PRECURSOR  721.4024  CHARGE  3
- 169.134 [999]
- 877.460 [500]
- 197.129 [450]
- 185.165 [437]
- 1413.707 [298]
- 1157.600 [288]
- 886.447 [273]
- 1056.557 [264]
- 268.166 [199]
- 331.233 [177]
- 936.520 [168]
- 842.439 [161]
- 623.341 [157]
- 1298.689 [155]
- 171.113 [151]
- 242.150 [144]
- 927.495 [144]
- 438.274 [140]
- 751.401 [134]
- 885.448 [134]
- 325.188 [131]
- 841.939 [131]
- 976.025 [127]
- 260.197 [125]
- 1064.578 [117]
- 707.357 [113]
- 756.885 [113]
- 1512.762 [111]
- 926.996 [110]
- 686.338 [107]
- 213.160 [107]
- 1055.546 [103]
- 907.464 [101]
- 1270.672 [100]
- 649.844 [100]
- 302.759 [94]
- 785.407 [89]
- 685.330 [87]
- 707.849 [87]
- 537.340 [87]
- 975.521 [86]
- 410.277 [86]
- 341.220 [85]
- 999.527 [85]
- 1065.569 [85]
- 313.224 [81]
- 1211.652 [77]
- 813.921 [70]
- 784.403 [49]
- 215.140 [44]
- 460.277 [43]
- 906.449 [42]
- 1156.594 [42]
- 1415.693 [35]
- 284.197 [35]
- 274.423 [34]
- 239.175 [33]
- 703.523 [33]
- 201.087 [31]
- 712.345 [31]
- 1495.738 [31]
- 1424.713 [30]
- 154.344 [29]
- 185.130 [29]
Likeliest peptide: LVPVAGLVDSFQK[Carbamidomethyl]QYEALK
Estimated confidence: fairly confident, 90%
Matched intensity: 74%
Bonds covered: 16 of 18
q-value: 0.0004
Source protein: ATP synthase subunit d, mitochondrial (ATPsynD, Q24251)
Observed mass: 2161.185 Da
Order not shown by the fragments: L1-V2, L18-K19
Ions assigned:
169.134 → internal-VP-CO
171.113 → internal-VA
185.130 → internal-AL
185.165 → a2
197.129 → internal-VP
201.087 → internal-EA
213.160 → b2
242.150 → internal-AGL
260.197 → y2
268.166 → internal-PVA
313.224 → y3-H2O
325.188 → internal-PVAG
331.233 → y3
341.220 → internal-VAGL
438.274 → internal-PVAGL
460.277 → y4
537.340 → b6
623.341 → y5
649.844 → y10(2+)
707.357 → y11(2+)
751.401 → y6
756.885 → y12(2+)
841.939 → y14(2+)
842.439 → y14(2+) 13C
877.460 → y15(2+)
907.464 → b16-H2O(2+)
926.996 → y16(2+)
927.495 → y16(2+) 13C
936.520 → y7
975.521 → y17(2+)
976.025 → y17(2+) 13C
999.527 → b18-H2O(2+)
1064.578 → y8
1211.652 → y9
1298.689 → y10
1413.707 → y11
1495.738 → y12-NH3
1512.762 → y12

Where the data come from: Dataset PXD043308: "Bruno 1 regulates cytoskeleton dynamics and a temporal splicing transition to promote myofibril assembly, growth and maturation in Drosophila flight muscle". Sample organism: Drosophila melanogaster. Recorded for this sample: material: flight muscle. Cleavage enzyme: trypsin. The instrument was Q Exactive HF, and the fragmentation method was HCD.